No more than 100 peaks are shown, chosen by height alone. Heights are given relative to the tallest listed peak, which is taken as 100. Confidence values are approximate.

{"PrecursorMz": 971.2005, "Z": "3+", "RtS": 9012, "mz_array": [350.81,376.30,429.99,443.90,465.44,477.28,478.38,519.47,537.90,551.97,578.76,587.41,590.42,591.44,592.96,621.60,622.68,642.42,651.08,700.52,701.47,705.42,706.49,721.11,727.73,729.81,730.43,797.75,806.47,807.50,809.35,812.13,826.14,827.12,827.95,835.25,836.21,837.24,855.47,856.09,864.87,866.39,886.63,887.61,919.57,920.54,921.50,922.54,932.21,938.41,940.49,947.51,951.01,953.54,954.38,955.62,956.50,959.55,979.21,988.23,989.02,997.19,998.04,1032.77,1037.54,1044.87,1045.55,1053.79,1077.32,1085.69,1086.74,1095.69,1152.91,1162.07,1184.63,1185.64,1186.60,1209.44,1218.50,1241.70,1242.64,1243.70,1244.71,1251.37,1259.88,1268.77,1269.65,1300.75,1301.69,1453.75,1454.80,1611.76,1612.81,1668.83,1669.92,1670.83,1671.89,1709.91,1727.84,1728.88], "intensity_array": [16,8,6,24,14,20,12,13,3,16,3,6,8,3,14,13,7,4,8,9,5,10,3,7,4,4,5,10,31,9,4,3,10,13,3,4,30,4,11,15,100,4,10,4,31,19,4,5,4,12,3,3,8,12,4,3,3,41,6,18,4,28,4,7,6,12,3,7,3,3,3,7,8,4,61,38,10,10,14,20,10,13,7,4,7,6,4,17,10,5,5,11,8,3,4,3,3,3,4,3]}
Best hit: (tmt)-K(tmt)IWC(triox)FGPDGTGPNILTDITK(tmt)
Probability correct: 90%
Modifications: a TMT 6/10/11-plex tag on the N-terminus, a TMT 6/10/11-plex tag on K1, trioxidation on C4 and a TMT 6/10/11-plex tag on K20
Chemical formula: C123[13C]12H214N27[15N]3O38S
Theoretical neutral mass: 2910.5770 Da
Precursor mass error: +0.9 ppm
Matched intensity: 69%
Protein: Elongation factor 2 (EEF2, P13639)
Precursor neutral mass: 2910.580 Da
Order not fixed by the main ion series: P7-D8, G9-T10, P12-N13
Assigned peaks: 376.30 [y1] | 477.28 [y2] | 590.42 [y3] | 705.42 [y4] | 806.47 [y5] | 919.57 [y6] | 1032.77 [y7] | 1243.70 [y9] | 1300.75 [y10] | 651.08 [y10++] | 729.81 [y12++] | 836.21 [y14++] | 1727.84 [y15] | 864.87 [y15++] | 938.41 [y16++] | 587.41 [b1] | 700.52 [b2] | 350.81 [b2++] | 886.63 [b3] | 443.90 [b3++] | 1037.54 [b4] | 519.47 [b4++] | 1184.63 [b5] | 592.96 [b5++] | 1241.70 [b6] | 621.60 [b6++] | 1453.75 [b8] | 1611.76 [b10] | 1668.83 [b11] | 940.49 [b13++] | 997.19 [b14++] | 1218.50 [b18++] | 1268.77 [b19++] | 827.12 [y14-H2O++] | 1709.91 [y15-H2O] | 855.47 [y15-H2O++] | 826.14 [b11-H2O++] | 988.23 [b14-H2O++] | 591.44 [y3 isotope] | 706.49 [y4 isotope] | 807.50 [y5 isotope] | 887.61 [b3 isotope] | 920.54 [y6 isotope] | 1185.64 [b5 isotope] | 1242.64 [b6 isotope] | 1244.71 [y9 isotope] | 1301.69 [y10 isotope] | 1454.80 [b8 isotope] | 1612.81 [b10 isotope] | 1728.88 [y15 isotope]

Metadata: This sample is of Homo sapiens origin. The sample: fraction: 5. Peptides were generated by digestion with trypsin. Setup: Orbitrap Fusion Lumos, CID. The fragment scans are low resolution (about ±0.5 m/z).